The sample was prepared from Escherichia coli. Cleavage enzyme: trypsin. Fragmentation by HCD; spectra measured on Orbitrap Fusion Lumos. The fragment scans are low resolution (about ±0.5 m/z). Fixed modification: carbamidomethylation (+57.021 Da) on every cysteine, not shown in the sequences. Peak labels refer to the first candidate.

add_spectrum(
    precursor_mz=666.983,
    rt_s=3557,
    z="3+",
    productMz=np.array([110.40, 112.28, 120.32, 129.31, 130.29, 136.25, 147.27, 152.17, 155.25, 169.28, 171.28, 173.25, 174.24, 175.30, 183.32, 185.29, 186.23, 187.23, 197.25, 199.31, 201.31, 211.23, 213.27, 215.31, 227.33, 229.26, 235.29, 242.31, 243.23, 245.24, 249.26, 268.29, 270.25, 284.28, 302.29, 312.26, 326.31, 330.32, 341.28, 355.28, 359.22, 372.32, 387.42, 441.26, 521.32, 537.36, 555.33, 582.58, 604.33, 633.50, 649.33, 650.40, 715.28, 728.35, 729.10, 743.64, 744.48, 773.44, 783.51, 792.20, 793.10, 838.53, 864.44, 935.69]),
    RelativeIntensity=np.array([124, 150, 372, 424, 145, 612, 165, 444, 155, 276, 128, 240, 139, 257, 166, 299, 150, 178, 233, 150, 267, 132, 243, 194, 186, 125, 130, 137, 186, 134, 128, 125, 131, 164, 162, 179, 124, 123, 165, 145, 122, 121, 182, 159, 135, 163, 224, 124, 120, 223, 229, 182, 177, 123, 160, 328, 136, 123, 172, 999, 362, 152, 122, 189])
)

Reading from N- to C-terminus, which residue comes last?
Arginine, i.e. R.

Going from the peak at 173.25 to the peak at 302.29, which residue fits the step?
Measured gap 129.04 versus residue mass 129.04: a match to glutamate (E).

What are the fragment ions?
ion	m/z
y1	175.30
y6	773.44
y6++	387.42
y10++	633.50
y12++	743.64
y13++	792.20
b2	173.25
b3	302.29
y4-H2O	555.33
imm Y	136.25

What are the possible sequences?
- DGEDPGYTLYDLSERLR: 99%

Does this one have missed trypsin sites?
The count is 1, after R15.

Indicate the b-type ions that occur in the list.
b2 and b3.

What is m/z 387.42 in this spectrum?
The peak at m/z 387.42 belongs to y6++, i.e. the last 6 residues (LSERLR), charge 2+.

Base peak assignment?
m/z 792.20 corresponds to y13++, i.e. the last 13 residues (PGYTLYDLSERLR), charge 2+.